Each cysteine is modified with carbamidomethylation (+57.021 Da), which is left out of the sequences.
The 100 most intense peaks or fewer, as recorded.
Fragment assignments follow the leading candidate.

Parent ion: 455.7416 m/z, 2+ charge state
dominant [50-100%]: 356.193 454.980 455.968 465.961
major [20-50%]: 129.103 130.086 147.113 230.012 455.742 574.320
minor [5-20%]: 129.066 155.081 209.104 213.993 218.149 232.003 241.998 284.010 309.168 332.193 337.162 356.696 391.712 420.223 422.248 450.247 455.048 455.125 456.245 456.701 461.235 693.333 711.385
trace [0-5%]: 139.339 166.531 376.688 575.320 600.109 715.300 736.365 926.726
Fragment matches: 147.113 (y1 +K), 218.149 (y2 +A), 332.193 (y4 +GG), 461.235 (y5 +Q[Deamidated]), 574.320 (y6 +L), 711.385 (y7 +H), 356.193 (y7²⁺), 391.712 (y8²⁺ +A), 420.223 (y9²⁺ +G), 129.066 (b2 +AG), 337.162 (b4 +AH), 450.247 (b5 +L), 693.333 (b8 +Q[Deamidated]GG), 129.103 (y1-H2O), 130.086 (y1-NH3), 309.168 (a4), 422.248 (a5), 455.742 (p²⁺), 209.104 (internal AH), 356.696 (y7²⁺ M+1), 456.245 (p²⁺ M+1), 575.320 (y6 M+1)
Call: AGAHLQ[Deamidated]GGAK
Chance of being right: 0.99
Elemental formula: C38H63N13O13
Calculated mass: 909.4668 Da
Matched intensity: 51%
Bond coverage: 8 of 9
Protein match: Glyceraldehyde-3-phosphate dehydrogenase (GAPDH, P04406)
Position in protein: 108-117
Observed mass: 909.469 Da
Order not fixed by the main ion series: none

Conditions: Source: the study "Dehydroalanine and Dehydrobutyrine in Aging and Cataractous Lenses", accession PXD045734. organism=Homo sapiens. Sample details: material: lens fiber cells; extract: urea-insoluble fraction; lens region: outer nucleus. The peptides result from digestion with trypsin. Setup: Q Exactive, HCD.